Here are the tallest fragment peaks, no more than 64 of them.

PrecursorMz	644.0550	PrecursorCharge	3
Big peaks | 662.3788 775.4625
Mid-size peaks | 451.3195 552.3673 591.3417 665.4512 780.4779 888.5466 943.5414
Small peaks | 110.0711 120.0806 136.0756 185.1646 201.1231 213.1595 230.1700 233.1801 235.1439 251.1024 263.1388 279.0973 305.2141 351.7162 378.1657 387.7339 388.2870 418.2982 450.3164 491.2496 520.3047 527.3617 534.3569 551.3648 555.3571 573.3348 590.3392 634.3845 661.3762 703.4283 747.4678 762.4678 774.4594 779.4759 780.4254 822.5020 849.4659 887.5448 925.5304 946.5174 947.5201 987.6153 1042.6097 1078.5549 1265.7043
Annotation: y1 +K[TMTpro] = 451.3195 | y2 +T = 552.3673 | y3 +I = 665.4512 | y4 +D = 780.4779 | y5 +Y = 943.5414 | y6 +V = 1042.6097 | b3 +[TMTpro]-GSA = 520.3047 | b4 +A = 591.3417 | b5 +A = 662.3788 | b6 +I = 775.4625 | b7 +I = 888.5466 | b8 +V = 987.6153 | b10 +YD = 1265.7043 | y2-H2O = 534.3569 | y4-H2O = 762.4678 | y5-H2O = 925.5304 | b4-H2O = 573.3348 | a5 = 634.3845 | a6 = 747.4678 | int(IV-CO) = 185.1646 | int(IV) = 213.1595 | int(VY-CO) = 235.1439 | int(YD-CO) = 251.1024 | int(VY) = 263.1388 | int(YD) = 279.0973 | int(VYD) = 378.1657 | int(IVYD) = 491.2496 | immonium Y = 136.0756 | whole tag = 305.2141
Best match: [TMTpro]-GSAAAIIVYDITK[TMTpro] (prob. 99%)
Monoisotopic mass: 1929.1432 Da
Precursor error: -0.0 ppm
Share of listed intensity explained: 87%
Backbone bonds with an ion: 10 of 12
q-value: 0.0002
Observed mass: 1929.143 Da
Residues the ladder does not order: G1-A3

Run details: The origin of the sample is Rattus norvegicus. The sample: material: hippocampus; time: aged (70 weeks old at start); tmt mix: ethanol gavage and water gavage rats; fraction: 10. Protein cleavage by trypsin. The spectra were recorded on Q Exactive HF.